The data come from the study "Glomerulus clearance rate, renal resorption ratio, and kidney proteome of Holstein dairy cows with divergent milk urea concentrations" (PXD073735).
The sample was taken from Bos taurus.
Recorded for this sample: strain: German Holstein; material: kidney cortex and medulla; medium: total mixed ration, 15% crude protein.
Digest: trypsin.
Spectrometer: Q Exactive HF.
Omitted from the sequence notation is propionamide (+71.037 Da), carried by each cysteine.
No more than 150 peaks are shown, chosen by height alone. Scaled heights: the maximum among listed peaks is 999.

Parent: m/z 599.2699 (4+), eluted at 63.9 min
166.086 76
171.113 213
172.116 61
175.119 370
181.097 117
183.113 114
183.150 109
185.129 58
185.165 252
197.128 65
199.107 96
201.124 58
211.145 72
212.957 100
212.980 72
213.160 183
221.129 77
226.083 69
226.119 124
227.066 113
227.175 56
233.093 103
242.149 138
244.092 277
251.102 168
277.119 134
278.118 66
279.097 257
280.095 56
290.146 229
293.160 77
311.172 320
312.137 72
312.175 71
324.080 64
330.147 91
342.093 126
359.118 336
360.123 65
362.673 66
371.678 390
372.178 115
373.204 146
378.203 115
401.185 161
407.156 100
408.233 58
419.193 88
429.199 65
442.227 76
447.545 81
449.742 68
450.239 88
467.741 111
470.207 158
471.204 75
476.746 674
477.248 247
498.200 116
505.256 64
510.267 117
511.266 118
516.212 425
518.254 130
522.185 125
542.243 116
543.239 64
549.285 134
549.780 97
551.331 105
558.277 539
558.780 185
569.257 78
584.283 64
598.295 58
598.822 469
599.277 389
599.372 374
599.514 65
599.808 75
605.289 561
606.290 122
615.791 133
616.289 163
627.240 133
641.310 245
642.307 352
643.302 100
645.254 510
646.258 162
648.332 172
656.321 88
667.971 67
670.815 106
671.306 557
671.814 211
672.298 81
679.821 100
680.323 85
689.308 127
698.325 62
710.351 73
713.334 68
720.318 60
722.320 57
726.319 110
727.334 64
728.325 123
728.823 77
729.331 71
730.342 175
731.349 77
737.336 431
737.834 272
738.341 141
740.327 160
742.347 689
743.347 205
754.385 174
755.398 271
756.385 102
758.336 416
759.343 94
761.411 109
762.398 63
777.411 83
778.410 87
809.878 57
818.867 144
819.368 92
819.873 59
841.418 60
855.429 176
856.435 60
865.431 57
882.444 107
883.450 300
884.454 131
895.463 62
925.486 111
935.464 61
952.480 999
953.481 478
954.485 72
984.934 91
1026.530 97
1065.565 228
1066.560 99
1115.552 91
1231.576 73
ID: PTMADELYDQDYPIHSVEDR
Confidence: 99%
Elemental formula: C103H152N26O38S | Intensity explained: 59% | Bonds covered: 18 of 19 | Residues the ladder does not order: P1-T2
Explained peaks:
952.48 → y8
742.35 → y6
476.75 → y8++
605.29 → y5
671.31 → y11-NH3++
558.28 → y9++
645.25 → b6
953.48 → y8 isotope
737.34 → y12++
516.21 → b5
758.34 → b7
371.68 → y6++
175.12 → y1
359.12 → internal DQD
244.09 → internal DQ
737.83 → y12++ isotope
279.10 → internal YD
477.25 → y8++ isotope
290.15 → y2
171.11 → a2
671.81 → y11-NH3++ isotope
743.35 → y6 isotope
558.78 → y9++ isotope
855.43 → y7
730.34 → a7
251.10 → internal YD-CO
616.29 → y10++ isotope
646.26 → b6 isotope
401.19 → b4
740.33 → b7-H2O
818.87 → y13++
738.34 → y12++ 2nd isotope
615.79 → y10++
627.24 → b6-H2O
518.25 → y4
522.19 → internal YDQD
728.33 → y12-H2O++
606.29 → y5 isotope
511.27 → internal YPIH
181.10 → b2-H2O
498.20 → b5-H2O
372.18 → y6++ isotope
467.74 → y8-H2O++
183.15 → internal PI-CO
670.82 → y11-H2O++
679.82 → y11++
407.16 → internal YDQ
199.11 → b2
759.34 → b7 isotope
819.37 → y13++ isotope
330.15 → b3
1115.55 → y9
419.19 → y3
680.32 → y11++ isotope
728.82 → y12-H2O++ isotope
731.35 → a7 isotope
211.15 → internal PI
312.14 → b3-H2O
954.49 → y8 2nd isotope
729.33 → y12-H2O++ 2nd isotope
362.67 → y6-H2O++
429.20 → internal ADEL
360.12 → internal DQD isotope
172.12 → a2 isotope
935.46 → y8-NH3
856.44 → y7 isotope
819.87 → y13++ 2nd isotope